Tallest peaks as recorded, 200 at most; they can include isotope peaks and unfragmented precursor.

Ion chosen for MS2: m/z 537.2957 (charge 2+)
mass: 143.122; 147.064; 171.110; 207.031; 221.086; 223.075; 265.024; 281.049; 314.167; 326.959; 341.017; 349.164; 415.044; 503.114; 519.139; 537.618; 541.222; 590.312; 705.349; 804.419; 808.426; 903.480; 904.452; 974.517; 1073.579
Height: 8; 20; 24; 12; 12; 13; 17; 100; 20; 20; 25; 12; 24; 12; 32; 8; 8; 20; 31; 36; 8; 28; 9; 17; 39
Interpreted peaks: 171.110 b2, 590.312 y5, 705.349 y6, 804.419 y7, 903.480 y8, 974.517 y9, 1073.579 precursor
Candidates:
1. VAVVDIQSDK, probability 99%
Modified residues: none | Elemental formula: C46H80N12O17 | Theoretical neutral mass: 1072.5764 Da | Bond coverage: 5 of 9 | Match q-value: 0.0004 | From protein: Sorbitol-6-phosphate 2-dehydrogenase (srlD, P05707) | Protein positions: 29-38

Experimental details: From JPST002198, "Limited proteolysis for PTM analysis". A mycobacterial DNA-binding protein with a long lysine-rich intrinsically disordered region was analysed for post-translational modifications by limited trypsin proteolysis. The native mycobacterial protein was compared with a recombinant version expressed in E. coli, which lacked the lysine methylation. Proteins were subjected to digestion with trypsin. Tandem mass spectra were obtained on TripleTOF 5600.